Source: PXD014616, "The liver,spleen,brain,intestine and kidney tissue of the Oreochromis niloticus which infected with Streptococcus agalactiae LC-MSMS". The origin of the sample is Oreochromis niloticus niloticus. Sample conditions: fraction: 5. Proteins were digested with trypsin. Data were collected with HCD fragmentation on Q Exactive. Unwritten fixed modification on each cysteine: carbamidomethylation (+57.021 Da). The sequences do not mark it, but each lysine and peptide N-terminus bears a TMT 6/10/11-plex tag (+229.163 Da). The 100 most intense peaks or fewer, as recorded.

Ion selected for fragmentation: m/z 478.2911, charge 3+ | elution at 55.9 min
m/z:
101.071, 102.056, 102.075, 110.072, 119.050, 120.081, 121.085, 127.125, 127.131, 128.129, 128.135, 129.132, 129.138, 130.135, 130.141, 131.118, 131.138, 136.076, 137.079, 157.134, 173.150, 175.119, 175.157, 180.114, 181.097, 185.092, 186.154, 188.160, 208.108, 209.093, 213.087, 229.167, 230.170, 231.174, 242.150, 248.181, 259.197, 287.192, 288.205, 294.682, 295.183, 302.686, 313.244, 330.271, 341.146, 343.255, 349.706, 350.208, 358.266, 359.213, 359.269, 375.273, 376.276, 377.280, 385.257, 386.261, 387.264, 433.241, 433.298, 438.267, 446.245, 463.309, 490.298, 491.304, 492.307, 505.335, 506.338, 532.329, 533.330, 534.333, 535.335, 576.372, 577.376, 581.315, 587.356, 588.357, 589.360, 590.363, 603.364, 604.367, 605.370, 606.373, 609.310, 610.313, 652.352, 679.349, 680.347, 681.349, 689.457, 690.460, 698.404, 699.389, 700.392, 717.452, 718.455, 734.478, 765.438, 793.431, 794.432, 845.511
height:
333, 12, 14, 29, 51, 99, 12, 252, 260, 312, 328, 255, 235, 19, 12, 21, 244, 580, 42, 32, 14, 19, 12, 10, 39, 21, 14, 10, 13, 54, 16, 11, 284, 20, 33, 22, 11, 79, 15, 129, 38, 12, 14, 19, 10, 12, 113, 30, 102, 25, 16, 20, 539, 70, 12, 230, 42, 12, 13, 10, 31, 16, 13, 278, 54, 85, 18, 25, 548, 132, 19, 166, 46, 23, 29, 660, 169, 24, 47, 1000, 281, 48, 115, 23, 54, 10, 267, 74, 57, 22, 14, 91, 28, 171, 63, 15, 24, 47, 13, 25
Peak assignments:
- 376.276: y1
- 491.304: y2
- 588.357: y3
- 294.682: y3 2+
- 287.192: b1
- 386.261: b2
- 533.330: b3
- 604.367: b4
- 717.452: b5
- 845.511: b6
- 698.404: y4-H2O
- 699.389: y4-NH3
- 349.706: y4-H2O 2+
- 259.197: a1
- 358.266: a2
- 505.335: a3
- 576.372: a4
- 689.457: a5
- 185.092: int PD-CO
- 213.087: int PD
- 242.150: int IQ
- 341.146: int QPD
- 101.071: Imm-Q
- 120.081: Imm-F
- 230.170: whole tag
- 127.125: tag reporter
- 127.131: tag reporter
- 128.129: tag reporter
- 128.135: tag reporter
- 129.132: tag reporter
- 129.138: tag reporter
- 130.135: tag reporter
- 130.141: tag reporter
- 131.138: tag reporter
- 102.075: Imm-Q iso1
- 121.085: Imm-F iso1
- 231.174: whole tag iso1
- 295.183: y3 2+ iso1
- 350.208: y4-H2O 2+ iso1
- 359.269: a2 iso1
- 377.280: y1 iso1
- 387.264: b2 iso1
- 492.307: y2 iso1
- 506.338: a3 iso1
- 534.333: b3 iso1
- 535.335: b3 iso2
- 577.376: a4 iso1
- 589.360: y3 iso1
- 590.363: y3 iso2
- 605.370: b4 iso1
- 606.373: b4 iso2
- 690.460: a5 iso1
- 700.392: y4-NH3 iso1
- 718.455: b5 iso1
Ranked matches:
* GVFAIQPDK, probability 99%
Mods: only the fixed ones
Calculated mass: 1431.8491 Da
Mass error: +1.6 ppm
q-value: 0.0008
From protein: NADH-cytochrome b5 reductase (SYT10, A0A669DCZ1)
Protein positions: 160-168
Taxon: Oreochromis niloticus